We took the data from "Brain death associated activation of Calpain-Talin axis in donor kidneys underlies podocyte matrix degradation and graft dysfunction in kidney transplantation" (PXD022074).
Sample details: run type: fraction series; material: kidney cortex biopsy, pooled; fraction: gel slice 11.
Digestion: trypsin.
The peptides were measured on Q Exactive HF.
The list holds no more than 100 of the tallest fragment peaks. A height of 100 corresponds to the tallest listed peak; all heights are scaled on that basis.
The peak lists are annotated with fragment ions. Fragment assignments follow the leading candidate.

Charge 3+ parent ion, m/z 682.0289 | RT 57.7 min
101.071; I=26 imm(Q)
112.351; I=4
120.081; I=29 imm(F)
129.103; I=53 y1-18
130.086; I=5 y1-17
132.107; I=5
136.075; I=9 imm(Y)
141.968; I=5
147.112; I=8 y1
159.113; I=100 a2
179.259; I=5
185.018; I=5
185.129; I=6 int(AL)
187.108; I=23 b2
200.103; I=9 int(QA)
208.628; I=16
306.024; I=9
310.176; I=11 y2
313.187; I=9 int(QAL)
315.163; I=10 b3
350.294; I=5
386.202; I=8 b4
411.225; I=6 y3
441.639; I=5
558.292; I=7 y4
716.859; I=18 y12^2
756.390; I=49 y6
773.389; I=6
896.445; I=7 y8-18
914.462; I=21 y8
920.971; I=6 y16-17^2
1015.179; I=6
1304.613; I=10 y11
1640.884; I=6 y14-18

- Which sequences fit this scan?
  * SVQALIKDFQGTPTFTYK	confident, 99%

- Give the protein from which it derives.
  Syntaxin-binding protein 2 (STXBP2, Q15833), residues 83 to 100.

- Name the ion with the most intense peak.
  m/z 159.113 is due to a2, that is, the first 2 residues (SV), charge 1+, minus CO.

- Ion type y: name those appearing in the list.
  y1, y2, y3, y4, y6, y8, y11 and y12.

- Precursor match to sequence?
  theoretical_mz=682.0298; error=-1.4 ppm.